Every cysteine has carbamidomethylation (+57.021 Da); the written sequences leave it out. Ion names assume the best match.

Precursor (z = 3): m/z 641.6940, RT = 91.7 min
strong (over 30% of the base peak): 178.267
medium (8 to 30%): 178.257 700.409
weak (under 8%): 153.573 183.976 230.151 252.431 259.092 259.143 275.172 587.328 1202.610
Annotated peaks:
b2	259.092
y5	587.328
y6	700.409
Match: EEVPGFIPGLAILQIGNR (confidence 60%)
Measured neutral mass: 1922.060 Da

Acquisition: Putamen and entorhinal cortex patches lysed in RIPA; 5 µg protein short SDS-PAGE, in-gel trypsin digestion, peptide extraction; label-free LC-MS/MS on Orbitrap Fusion Lumos. The sample: organism: Papio (baboon). Digest: trypsin. How were the spectra acquired? On Orbitrap Fusion Lumos, using HCD.